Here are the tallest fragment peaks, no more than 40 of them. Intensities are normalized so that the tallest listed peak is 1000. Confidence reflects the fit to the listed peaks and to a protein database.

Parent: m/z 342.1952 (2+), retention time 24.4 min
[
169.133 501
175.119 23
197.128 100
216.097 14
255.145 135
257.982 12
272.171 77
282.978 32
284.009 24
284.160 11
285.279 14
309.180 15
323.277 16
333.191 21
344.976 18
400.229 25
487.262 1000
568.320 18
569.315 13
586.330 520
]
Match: PVSQPR
Confidence: 98%
Also possible: nothing close
Mods: none
Theoretical neutral mass: 682.3762 Da
Intensity explained: 94%
Order taken from the database: none
Fragment ions:
175.119	y1
272.171	y2
400.229	y3
487.262	y4
586.330	y5
197.128	b2
284.160	b3
255.145	y2-17
568.320	y5-18
169.133	a2
333.191	precursor-18^2
216.097	SQ internal

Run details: The biological source of the sample is Homo sapiens. Peptide fragmentation: HCD.